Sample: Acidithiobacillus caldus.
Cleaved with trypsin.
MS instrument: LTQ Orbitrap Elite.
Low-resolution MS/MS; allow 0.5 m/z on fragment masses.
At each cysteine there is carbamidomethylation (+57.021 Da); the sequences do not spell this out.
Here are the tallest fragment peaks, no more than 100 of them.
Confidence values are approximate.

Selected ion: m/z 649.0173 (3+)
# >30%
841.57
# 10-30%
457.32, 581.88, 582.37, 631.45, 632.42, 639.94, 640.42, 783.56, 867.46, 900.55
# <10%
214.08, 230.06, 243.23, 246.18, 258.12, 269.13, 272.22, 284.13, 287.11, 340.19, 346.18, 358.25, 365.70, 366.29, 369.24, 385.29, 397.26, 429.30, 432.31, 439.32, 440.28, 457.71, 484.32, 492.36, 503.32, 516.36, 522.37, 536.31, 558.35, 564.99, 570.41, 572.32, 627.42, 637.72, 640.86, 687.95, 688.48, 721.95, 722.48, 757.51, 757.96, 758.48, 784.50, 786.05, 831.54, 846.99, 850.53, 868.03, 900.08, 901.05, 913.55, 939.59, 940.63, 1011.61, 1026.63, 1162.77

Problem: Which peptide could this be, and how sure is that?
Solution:
- VTRIDPTPYASQIAGEVK, very strong

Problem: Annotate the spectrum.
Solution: y2+ at 246.18, y3-NH3+ at 358.25, y4+ at 432.31, y5+ at 503.32, b9++ at 522.37, y11++ at 581.88, b13++ at 721.95, b14++ at 757.51, b7+ at 783.56, b7+ iso1 at 784.50, y8+ at 831.54, b16-H2O++ at 841.57, b16++ at 850.53, b17++ at 900.08, y11+ at 1162.77

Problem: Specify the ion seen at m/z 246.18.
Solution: m/z: 246.18 | Ion: y2+ | Description: the last 2 residues (VK), charge 1+

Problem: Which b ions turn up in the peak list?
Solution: b7, b9, b13, b14, b16 and b17.